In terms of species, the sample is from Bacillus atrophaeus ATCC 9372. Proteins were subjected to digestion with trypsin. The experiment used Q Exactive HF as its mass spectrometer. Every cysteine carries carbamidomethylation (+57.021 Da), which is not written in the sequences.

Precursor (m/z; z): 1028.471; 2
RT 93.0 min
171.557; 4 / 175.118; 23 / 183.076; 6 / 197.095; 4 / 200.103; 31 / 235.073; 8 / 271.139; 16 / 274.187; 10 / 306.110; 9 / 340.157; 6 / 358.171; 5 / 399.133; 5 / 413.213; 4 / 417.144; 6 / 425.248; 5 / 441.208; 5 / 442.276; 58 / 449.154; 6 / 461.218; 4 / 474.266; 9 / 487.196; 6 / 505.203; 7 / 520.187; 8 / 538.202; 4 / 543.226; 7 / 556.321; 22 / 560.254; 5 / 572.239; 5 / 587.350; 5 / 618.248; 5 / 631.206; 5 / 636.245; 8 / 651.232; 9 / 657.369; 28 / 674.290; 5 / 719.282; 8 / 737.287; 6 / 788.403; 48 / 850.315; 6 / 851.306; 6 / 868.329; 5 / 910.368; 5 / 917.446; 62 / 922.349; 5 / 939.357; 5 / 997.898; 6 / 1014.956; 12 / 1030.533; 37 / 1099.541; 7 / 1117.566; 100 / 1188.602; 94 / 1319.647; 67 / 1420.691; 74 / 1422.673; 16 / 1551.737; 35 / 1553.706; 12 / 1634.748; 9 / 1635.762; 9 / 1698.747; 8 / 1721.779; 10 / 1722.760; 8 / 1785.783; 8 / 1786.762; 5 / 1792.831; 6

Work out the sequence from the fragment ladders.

A precursor at m/z 1028.471 with charge 2+ means a neutral mass of 2054.927 Da.

y series | from C-terminus | start H2O + H+ (19.018):
y1 175.118: +156.100 = R
y2 274.187: +99.069 = V
y4 442.276: +168.089 = maybe A + P; order not shown
y5 556.321: +114.045 = N
y6 657.369: +101.048 = T
y7 788.403: +131.034 = M
y8 917.446: +129.043 = E
y9 1030.533: +113.087 = L/I
y10 1117.566: +87.033 = S
y11 1188.602: +71.036 = A
y12 1319.647: +131.045 = M
y13 1420.691: +101.044 = T
y14 1551.737: +131.046 = M
The gap from the last y ion to the whole peptide (MH+) is 504.20, which corresponds to an open gap

The b ions, taken from the N-terminus, build up from a proton (1.007):
b2 200.103: +199.096 = maybe A + Q; order not shown
b3 271.139: +71.036 = A
b4 358.171: +87.032 = S
b5 505.203: +147.032 = M(+15.99)
b6 636.245: +131.042 = M
b7 737.287: +101.042 = T
b8 868.329: +131.042 = M
b9 939.357: +71.028 = A

So far the sequence reads [199.096 Da]ASM(+15.99)MTMASLEMTN[168.089 Da]VR, with masses in place of the unread parts. Any L could be I.

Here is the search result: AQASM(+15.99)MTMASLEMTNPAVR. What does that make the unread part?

AQ weighs 199.096, for the gap of 199.096.
PA weighs 168.090, for the gap of 168.089.
Its calculated mass is 2054.926 Da, and the precursor gives 2054.927.

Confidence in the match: firm, 99%
Peak assignments: {"y1": 175.118, "b2-NH3": 183.076, "b2": 200.103, "internal SM(+15.99)": 235.073, "b3": 271.139, "y2": 274.187, "internal ASM(+15.99)": 306.110, "b4-H2O": 340.157, "b4": 358.171, "y4-NH3": 425.248, "b5-CH4SO": 441.208, "y4": 442.276, "b5-H2O": 487.196, "b5": 505.203, "y5": 556.321, "b6": 636.245, "y6": 657.369, "b7-H2O": 719.282, "b7": 737.287, "y7": 788.403, "b8-H2O": 850.315, "b8-NH3": 851.306, "b8": 868.329, "y8": 917.446, "b9-NH3": 922.349, "b9": 939.357, "y9": 1030.533, "y10-H2O": 1099.541, "y10": 1117.566, "y11": 1188.602, "y12": 1319.647, "y13": 1420.691, "y14": 1551.737, "y15": 1698.747, "y16": 1785.783, "y17-CH4SO": 1792.831}